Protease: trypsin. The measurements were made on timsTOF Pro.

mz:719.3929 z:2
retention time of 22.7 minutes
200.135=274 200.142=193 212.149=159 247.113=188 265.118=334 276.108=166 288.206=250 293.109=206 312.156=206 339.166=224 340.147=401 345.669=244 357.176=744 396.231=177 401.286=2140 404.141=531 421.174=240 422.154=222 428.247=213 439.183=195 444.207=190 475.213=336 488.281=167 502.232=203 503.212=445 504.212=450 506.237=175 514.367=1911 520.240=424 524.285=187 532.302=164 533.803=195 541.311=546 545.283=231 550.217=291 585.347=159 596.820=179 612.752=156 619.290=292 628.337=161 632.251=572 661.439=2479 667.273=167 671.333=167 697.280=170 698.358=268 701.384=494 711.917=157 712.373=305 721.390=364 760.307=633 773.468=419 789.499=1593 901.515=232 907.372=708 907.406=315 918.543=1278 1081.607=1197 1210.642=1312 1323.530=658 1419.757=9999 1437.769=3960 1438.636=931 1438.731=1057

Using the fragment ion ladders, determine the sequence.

With a charge of 2+, the precursor at m/z 719.3929 amounts to 1436.771 Da as a neutral molecule.

The y series is read from the C-terminus and starts from water plus a proton (19.018):
y2 288.206: +269.188 = a gap that fits L/I + R (order open)
y3 401.286: +113.080 = L/I
y4 514.367: +113.081 = L/I
y5 661.439: +147.072 = F
y6 789.499: +128.060 = Q
y7 918.543: +129.044 = E
y8 1081.607: +163.064 = Y
y9 1210.642: +129.035 = E
Delta mass, final y ion to intact peptide (MH+): 227.14 = a gap that fits A + R, or L/I + N, or Q + V (order open)

The b series is read from the N-terminus and starts from a proton (1.007):
b(n) 357.176: +356.169 = unidentified residues
b(n) 520.240: +163.064 = Y

Partial sequence: (227.14 Da)EYEQFLL(269.188 Da). I and L are not distinguished.

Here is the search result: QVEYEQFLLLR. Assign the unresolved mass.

The gap of 227.14 is QV, calculated 227.127.
The gap of 269.188 is LR, calculated 269.185.
Its calculated mass is 1436.766 Da, and the precursor gives 1436.771.

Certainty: very likely, 90%
Fragment annotation:
- a2, 200.142
- y2, 288.206
- b3-H2O, 339.166
- b3-NH3, 340.147
- b3, 357.176
- y3, 401.286
- internal YEQ, 421.174
- internal EYE, 422.154
- b4-H2O, 502.232
- b4-NH3, 503.212
- y4, 514.367
- b4, 520.240
- y8-H2O^2, 532.302
- y8^2, 541.311
- internal EYEQ, 550.217
- y9-H2O^2, 596.820
- b5-NH3, 632.251
- y5, 661.439
- b6-NH3, 760.307
- y6, 789.499
- y7-NH3, 901.515
- b7-NH3, 907.372
- y7, 918.543
- y8, 1081.607
- y9, 1210.642
- prec, 1437.769